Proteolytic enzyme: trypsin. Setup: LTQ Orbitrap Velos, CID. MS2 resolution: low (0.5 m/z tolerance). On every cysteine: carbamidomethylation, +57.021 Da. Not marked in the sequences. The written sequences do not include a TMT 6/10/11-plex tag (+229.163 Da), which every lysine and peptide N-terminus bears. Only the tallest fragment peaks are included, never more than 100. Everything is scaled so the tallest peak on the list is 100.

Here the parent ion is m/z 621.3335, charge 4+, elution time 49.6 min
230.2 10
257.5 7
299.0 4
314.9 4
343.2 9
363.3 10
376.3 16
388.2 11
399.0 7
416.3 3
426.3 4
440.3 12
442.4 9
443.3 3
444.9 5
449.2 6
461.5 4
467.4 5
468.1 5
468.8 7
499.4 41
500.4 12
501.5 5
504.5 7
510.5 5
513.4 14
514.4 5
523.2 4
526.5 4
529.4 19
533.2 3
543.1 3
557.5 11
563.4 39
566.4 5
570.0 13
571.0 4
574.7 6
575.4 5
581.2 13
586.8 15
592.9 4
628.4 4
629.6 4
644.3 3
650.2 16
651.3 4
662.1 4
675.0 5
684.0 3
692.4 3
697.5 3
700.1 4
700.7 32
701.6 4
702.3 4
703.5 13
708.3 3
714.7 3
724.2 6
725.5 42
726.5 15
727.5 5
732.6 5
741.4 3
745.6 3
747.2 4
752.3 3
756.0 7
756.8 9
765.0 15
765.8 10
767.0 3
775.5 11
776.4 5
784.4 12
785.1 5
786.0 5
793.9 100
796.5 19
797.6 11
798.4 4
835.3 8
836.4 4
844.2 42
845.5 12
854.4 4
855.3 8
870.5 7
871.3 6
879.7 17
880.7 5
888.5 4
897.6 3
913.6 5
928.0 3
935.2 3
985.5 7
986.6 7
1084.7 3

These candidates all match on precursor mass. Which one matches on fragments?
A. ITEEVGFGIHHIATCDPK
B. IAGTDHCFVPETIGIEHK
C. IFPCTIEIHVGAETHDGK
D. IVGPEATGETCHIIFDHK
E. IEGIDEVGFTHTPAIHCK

D fits best. Count of matched b and y ions: 5 for A, 8 for B, 8 for C, 35 for D and 11 for E.

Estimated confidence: 99%
Assignments: 793.9 (y11^2) | 844.2 (y12^2) | 725.5 (b5) | 499.4 (b3) | 563.4 (y12^3) | 700.7 (y9^2) | 529.4 (y11^3) | 796.5 (b6) | 879.7 (y13^2) | 376.3 (y1) | 726.5 (b5 13C) | 586.8 (y13^3) | 765.0 (y10^2) | 513.4 (y2) | 570.0 (y7^2) | 500.4 (b3 13C) | 784.4 (y11-H2O^2) | 775.5 (y4) | 388.2 (y4^2) | 797.6 (b6 13C) | 363.3 (b5^2) | 343.2 (b1) | 442.4 (b2) | 985.5 (b16^2) | 776.4 (y4 13C) | 514.4 (y2 13C) | 888.5 (y5) | 854.4 (b14^2) | 628.4 (y3) | 443.3 (b2 13C) | 897.6 (b7) | 741.4 (b12^2) | 928.0 (b15^2)